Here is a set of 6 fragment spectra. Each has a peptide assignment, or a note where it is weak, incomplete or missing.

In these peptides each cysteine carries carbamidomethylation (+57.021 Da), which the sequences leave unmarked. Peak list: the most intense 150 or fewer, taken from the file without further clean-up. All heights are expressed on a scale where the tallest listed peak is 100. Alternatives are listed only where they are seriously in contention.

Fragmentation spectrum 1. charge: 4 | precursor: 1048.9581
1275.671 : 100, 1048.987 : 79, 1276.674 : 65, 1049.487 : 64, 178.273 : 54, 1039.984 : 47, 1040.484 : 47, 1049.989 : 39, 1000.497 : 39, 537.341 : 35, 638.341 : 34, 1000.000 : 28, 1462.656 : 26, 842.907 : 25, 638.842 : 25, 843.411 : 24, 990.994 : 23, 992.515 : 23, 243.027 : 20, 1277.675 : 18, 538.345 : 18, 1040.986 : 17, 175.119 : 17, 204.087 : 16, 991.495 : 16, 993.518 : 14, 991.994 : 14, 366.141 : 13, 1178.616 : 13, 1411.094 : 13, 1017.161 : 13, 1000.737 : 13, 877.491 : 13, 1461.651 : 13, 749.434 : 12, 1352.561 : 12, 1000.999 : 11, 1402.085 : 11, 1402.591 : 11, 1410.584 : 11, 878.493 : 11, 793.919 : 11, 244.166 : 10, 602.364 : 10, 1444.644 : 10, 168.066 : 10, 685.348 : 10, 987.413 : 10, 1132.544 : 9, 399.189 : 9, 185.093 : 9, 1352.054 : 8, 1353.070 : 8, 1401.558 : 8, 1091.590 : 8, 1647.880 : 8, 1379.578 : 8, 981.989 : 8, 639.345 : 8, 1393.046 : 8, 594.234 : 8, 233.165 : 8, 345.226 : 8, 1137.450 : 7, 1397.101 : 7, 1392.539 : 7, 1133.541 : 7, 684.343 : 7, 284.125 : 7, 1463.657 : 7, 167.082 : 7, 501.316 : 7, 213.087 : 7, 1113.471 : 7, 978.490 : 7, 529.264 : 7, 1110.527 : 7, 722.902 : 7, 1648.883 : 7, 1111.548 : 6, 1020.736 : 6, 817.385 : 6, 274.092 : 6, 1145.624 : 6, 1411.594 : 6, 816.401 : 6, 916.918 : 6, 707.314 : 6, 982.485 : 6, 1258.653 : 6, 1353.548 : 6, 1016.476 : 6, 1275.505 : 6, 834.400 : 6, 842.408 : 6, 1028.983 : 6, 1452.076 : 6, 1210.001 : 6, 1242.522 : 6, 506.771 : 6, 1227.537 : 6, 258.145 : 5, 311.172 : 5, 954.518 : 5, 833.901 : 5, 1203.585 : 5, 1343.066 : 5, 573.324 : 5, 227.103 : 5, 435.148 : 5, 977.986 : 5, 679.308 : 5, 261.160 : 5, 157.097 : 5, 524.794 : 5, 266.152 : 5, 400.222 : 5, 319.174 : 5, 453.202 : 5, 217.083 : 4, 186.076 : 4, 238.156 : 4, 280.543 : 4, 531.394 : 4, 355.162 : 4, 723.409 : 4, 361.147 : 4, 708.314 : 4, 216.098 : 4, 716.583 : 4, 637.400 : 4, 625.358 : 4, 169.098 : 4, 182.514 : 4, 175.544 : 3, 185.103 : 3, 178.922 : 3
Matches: no reliable match

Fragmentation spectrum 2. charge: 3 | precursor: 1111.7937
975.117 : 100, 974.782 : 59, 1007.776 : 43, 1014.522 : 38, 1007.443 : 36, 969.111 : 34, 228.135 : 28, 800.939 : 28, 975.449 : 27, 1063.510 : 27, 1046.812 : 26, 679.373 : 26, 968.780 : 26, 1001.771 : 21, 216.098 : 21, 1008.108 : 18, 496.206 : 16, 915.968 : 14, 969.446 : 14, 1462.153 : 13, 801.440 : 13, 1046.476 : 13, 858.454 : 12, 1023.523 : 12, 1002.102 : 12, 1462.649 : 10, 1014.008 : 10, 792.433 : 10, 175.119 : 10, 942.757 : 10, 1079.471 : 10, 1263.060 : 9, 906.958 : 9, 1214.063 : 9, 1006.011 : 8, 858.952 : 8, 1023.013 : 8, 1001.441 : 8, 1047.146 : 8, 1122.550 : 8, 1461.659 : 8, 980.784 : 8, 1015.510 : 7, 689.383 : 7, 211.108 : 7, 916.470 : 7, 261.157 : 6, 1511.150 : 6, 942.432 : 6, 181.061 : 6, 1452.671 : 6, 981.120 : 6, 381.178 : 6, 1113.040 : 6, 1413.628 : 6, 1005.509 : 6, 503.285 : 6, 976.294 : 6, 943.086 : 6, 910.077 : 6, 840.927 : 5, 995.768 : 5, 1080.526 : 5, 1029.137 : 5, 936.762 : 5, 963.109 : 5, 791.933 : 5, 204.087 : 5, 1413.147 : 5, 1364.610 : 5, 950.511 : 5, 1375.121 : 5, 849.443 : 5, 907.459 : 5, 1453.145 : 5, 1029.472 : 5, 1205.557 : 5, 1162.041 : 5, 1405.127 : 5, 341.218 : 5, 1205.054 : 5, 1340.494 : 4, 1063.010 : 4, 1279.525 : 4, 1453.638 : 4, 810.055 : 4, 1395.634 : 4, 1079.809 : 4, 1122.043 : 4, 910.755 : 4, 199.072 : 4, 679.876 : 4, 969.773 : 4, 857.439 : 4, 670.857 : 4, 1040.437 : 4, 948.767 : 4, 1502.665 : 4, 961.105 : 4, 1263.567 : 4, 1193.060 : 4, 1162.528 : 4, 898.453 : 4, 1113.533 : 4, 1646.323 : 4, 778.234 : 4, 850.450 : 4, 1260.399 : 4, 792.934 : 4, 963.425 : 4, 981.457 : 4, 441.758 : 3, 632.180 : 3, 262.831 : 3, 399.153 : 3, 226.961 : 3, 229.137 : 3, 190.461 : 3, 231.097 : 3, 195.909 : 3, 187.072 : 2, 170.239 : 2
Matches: not identified

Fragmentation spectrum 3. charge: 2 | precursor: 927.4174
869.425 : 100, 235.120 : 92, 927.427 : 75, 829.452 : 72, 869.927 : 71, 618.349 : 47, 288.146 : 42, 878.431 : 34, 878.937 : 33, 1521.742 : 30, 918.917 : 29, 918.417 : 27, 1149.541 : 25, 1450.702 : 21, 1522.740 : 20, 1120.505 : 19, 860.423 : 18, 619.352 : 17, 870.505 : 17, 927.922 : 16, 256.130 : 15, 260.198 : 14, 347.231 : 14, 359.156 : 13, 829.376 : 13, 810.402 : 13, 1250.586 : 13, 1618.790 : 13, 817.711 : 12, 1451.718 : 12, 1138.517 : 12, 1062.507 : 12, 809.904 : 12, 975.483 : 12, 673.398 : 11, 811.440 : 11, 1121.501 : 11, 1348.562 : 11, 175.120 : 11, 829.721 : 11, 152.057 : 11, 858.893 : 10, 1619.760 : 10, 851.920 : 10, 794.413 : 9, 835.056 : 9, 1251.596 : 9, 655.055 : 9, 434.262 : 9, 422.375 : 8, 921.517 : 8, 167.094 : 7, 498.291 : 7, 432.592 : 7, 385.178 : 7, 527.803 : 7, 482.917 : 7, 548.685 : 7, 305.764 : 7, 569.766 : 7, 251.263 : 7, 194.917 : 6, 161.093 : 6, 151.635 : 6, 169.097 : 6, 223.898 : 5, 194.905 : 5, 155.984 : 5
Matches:
- HPASLTSSGSSGS[Phospho]PSSSIK: 60%
- HPASLTSSGSS[Phospho]GSPSSSIK: 15%
- HPASLTSSGS[Phospho]SGSPSSSIK: 15%
- HPASLTSS[Phospho]GSSGSPSSSIK: 5%
Localization is not certain.
Fragment assignments for the leading candidate: 235.12 b2, 927.43 precursor 2+, 618.35 y6, 288.15 b3-H2O, 878.43 precursor-H3PO4 2+, 878.94 precursor-H3PO4 2+ 13C, 1521.74 y17-H3PO4, 918.92 precursor-H2O 2+ 13C, 918.42 precursor-H2O 2+, 1149.54 y13-H3PO4, 1450.70 y16-H3PO4, 1522.74 y17-H3PO4 13C, 619.35 y6 13C, 927.92 precursor 2+ 13C, 256.13 internal PAS, 260.20 y2, 347.23 y3, 359.16 internal PSSS, 810.40 y18-H3PO4 2+ 13C, 1250.59 y14-H3PO4, 1618.79 y18-H3PO4, 1451.72 y16-H3PO4 13C, 1138.52 b13-H3PO4, 1062.51 y12-H3PO4, 809.90 y18-H3PO4 2+, 975.48 y11-H3PO4, 1348.56 y14, 858.89 y18 2+, 1251.60 y14-H3PO4 13C, 434.26 y4, 569.77 b13-H3PO4 2+, 169.10 internal PA

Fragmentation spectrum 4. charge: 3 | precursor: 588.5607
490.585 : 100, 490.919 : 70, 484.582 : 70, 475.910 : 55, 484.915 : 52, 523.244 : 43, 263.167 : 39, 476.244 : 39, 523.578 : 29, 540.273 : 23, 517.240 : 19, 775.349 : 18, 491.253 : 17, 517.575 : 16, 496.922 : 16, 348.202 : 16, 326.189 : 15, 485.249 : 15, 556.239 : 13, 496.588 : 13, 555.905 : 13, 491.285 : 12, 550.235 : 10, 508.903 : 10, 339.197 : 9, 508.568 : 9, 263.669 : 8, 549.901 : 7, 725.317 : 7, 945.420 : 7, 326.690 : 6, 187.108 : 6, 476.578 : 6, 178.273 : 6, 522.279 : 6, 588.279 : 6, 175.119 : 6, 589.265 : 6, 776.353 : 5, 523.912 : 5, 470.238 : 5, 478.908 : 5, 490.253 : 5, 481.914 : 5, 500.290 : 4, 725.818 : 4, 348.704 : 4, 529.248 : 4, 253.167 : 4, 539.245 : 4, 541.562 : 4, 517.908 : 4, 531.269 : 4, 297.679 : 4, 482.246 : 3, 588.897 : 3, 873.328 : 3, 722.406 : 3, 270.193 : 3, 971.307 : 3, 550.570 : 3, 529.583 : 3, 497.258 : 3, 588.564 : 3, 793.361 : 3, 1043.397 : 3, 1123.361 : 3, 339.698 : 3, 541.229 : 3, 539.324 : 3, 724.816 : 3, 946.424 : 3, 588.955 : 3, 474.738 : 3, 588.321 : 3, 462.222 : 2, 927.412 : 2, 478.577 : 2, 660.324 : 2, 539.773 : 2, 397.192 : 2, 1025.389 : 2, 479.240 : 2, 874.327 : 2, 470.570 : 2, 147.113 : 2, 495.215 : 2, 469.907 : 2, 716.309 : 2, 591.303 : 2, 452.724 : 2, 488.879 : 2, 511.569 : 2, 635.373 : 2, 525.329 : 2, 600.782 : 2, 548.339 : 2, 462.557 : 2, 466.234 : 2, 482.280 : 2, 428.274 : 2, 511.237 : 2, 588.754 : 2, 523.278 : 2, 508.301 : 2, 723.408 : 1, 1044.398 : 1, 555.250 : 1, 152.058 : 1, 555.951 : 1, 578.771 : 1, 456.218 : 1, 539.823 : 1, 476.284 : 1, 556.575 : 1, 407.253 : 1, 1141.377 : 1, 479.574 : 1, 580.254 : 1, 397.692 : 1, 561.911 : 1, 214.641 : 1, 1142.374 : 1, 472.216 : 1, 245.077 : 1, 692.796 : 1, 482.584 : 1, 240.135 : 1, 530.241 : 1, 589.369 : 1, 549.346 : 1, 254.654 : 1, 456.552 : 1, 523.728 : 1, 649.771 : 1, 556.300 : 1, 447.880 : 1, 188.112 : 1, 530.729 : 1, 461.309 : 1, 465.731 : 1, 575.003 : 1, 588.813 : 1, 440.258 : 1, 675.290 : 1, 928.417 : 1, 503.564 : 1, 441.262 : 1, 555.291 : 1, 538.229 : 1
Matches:
- IRHDS[Phospho]S[Phospho]DTS[Phospho]PPRR: 95%
Fragment assignments: 263.17 y4 2+, 348.20 y6-H3PO4 2+, 556.24 precursor-H3PO4 3+ 13C, 555.91 precursor-H3PO4 3+, 263.67 y4 2+ 13C, 522.28 b4, 175.12 y1, 348.70 y6-H3PO4 2+ 13C, 253.17 b2-NH3, 297.68 y5-H3PO4 2+, 588.90 precursor 3+ 13C, 873.33 b7-H3PO4, 270.19 b2, 971.31 b7, 588.56 precursor 3+, 397.19 y6 2+, 874.33 b7-H3PO4 13C, 591.30 b5-H3PO4, 525.33 y4, 428.27 y3, 523.28 b4 13C, 508.30 y4-NH3, 556.58 precursor-H3PO4 3+ 13C2, 407.25 b3, 1141.38 b9-H3PO4, 397.69 y6 2+ 13C, 214.64 y3 2+, 1142.37 b9-H3PO4 13C, 254.65 y4-NH3 2+

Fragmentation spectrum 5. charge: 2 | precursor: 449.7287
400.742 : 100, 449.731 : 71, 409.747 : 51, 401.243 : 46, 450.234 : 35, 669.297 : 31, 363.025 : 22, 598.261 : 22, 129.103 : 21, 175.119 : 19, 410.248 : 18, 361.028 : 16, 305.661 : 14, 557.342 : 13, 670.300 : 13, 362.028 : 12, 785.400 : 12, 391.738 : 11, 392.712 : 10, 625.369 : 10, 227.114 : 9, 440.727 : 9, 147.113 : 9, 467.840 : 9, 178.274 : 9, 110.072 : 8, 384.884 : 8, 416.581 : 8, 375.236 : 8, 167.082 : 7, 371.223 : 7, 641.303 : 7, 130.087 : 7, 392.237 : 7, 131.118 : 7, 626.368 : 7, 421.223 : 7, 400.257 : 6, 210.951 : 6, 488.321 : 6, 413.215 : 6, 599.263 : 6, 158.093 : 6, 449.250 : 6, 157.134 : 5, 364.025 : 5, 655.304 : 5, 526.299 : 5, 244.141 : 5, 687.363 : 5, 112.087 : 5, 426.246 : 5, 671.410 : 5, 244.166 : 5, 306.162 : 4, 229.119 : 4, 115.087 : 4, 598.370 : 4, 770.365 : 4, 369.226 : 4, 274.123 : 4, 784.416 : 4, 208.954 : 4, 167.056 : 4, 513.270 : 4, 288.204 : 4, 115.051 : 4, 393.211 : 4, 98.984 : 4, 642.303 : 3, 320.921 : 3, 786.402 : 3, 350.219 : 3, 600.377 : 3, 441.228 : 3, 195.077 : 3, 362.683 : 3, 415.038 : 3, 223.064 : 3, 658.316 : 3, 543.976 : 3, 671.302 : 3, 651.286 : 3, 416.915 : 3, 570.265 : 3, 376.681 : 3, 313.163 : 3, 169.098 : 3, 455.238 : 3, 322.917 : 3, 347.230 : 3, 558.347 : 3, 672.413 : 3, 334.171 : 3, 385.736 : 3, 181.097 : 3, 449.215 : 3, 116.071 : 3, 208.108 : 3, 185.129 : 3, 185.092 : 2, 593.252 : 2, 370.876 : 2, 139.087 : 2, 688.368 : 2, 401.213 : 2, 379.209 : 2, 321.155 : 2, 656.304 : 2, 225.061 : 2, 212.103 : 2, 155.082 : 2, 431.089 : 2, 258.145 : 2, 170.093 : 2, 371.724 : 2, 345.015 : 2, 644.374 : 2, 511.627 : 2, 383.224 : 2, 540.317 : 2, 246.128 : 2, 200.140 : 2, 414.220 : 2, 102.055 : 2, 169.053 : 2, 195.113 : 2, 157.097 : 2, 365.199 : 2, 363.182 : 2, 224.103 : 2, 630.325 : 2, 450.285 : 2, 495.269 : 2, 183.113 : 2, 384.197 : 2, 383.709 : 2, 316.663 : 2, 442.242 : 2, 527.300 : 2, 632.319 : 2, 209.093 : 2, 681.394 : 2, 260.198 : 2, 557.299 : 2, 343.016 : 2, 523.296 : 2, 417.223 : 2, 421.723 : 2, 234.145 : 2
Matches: unidentified

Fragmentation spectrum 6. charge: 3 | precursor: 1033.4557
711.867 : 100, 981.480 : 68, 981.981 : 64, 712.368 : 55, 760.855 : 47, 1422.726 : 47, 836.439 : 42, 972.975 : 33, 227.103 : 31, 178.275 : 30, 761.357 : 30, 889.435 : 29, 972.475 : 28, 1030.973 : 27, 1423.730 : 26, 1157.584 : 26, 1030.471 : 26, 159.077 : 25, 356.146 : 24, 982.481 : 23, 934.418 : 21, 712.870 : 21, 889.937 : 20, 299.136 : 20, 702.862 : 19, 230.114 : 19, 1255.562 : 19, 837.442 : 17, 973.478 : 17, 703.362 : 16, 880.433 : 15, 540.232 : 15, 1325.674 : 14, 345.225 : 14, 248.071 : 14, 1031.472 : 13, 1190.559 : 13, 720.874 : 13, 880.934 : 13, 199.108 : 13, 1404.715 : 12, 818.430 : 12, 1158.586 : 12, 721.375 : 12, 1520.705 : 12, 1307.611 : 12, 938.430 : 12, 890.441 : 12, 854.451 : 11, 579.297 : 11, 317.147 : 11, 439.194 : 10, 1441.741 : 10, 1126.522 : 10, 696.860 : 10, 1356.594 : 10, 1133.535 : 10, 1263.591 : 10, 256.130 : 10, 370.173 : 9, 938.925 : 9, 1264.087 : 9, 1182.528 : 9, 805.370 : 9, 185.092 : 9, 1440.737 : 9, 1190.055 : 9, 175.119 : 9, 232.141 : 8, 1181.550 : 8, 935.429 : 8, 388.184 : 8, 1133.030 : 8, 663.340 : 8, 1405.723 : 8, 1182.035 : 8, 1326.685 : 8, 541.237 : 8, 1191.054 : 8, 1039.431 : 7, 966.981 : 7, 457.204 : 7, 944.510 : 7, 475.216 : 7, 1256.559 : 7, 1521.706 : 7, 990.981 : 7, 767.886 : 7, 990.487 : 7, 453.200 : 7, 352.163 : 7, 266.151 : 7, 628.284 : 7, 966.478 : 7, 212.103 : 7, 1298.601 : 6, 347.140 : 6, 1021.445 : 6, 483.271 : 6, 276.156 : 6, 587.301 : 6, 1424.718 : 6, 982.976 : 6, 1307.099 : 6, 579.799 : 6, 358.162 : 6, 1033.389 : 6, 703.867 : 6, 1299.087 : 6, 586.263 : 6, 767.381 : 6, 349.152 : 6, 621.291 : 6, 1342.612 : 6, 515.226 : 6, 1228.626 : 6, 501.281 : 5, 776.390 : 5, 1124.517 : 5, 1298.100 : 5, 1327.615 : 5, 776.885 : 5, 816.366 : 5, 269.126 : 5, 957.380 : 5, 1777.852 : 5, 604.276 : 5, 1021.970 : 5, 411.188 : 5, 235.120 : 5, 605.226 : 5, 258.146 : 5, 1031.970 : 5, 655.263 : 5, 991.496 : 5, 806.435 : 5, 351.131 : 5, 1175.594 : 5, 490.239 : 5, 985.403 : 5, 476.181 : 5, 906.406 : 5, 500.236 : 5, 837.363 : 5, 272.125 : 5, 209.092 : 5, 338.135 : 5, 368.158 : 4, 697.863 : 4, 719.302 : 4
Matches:
- TGASASFNSTDPSPEEPPAPSHPHTS[Phospho]SLGR: 45%
- TGASASFNSTDPSPEEPPAPSHPHTSS[Phospho]LGR: 45%
- TGASASFNSTDPSPEEPPAPSHPHT[Phospho]SSLGR: 5%
Localization is not certain.
Fragment assignments for the leading candidate: 711.87 y14-H3PO4 2+, 981.48 y19-H3PO4 2+, 981.98 y19-H3PO4 2+ 13C, 712.37 y14-H3PO4 2+ 13C, 760.86 y14 2+, 1422.73 y14-H3PO4, 836.44 y8-H3PO4, 227.10 internal PE, 761.36 y14 2+ 13C, 889.44 y17-H3PO4 2+, 1030.97 y19 2+ 13C, 1423.73 y14-H3PO4 13C, 1157.58 y11-H3PO4, 1030.47 y19 2+, 159.08 b2, 356.15 internal PEE, 982.48 y19-H3PO4 2+ 13C2, 934.42 y8, 712.87 y14-H3PO4 2+ 13C2, 889.94 y17-H3PO4 2+ 13C, 299.14 b4-H2O, 230.11 b3, 1255.56 y11, 837.44 y8-H3PO4 13C, 540.23 internal PSPEE, 1325.67 y13-H3PO4, 345.23 y3, 1031.47 y19 2+ 13C2, 1190.56 y23-H3PO4 2+ 13C, 199.11 internal PE-CO, 1158.59 y11-H3PO4 13C, 1520.71 y14, 1307.61 y25-H3PO4 2+ 13C, 938.43 y17 2+, 890.44 y17-H3PO4 2+ 13C2, 579.30 y11-H3PO4 2+, 317.15 b4, 1133.54 y22-H3PO4 2+ 13C, 1263.59 y24-H3PO4 2+, 256.13 internal APS, 370.17 b5-H2O, 938.93 y17 2+ 13C, 1264.09 y24-H3PO4 2+ 13C, 185.09 internal PS, 1190.06 y23-H3PO4 2+, 175.12 y1, 232.14 y2, 935.43 y8 13C, 388.18 b5, 1133.03 y22-H3PO4 2+, 663.34 y13-H3PO4 2+, 1326.69 y13-H3PO4 13C, 541.24 internal PSPEE 13C, 1191.05 y23-H3PO4 2+ 13C2, 1039.43 b11, 457.20 b6-H2O, 475.22 b6, 1256.56 y11 13C, 1521.71 y14 13C, 453.20 internal PEEP, 266.15 internal PPA, 628.28 y11 2+, 212.10 b3-H2O, 587.30 internal PPAPSH, 1424.72 y14-H3PO4 13C2, 982.98 y19-H3PO4 2+ 13C3, 1307.10 y25-H3PO4 2+, 579.80 y11-H3PO4 2+ 13C, 349.15 internal SFN, 621.29 internal PEEPPA, 1228.63 y12-H3PO4, 501.28 y5-H3PO4, 776.39 y15-H3PO4 2+, 776.89 y15-H3PO4 2+ 13C, 816.37 y15-H2O 2+, 1777.85 y17-H3PO4, 604.28 b7-H2O, 411.19 internal PSPE, 235.12 internal HP, 258.15 internal SLG, 1031.97 y19 2+ 13C3, 490.24 internal PAPSH, 906.41 b10-H2O, 837.36 y7, 209.09 internal PE-H2O, 338.14 internal PEE-H2O, 719.30 b8-NH3

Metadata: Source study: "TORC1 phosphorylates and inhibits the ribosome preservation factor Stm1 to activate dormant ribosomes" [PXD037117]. Species in the dataset: Saccharomyces cerevisiae and Homo sapiens. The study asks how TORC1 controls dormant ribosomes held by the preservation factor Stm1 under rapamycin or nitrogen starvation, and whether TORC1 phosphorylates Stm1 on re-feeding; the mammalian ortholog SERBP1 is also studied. Mass spectrometer used: Orbitrap Fusion Lumos.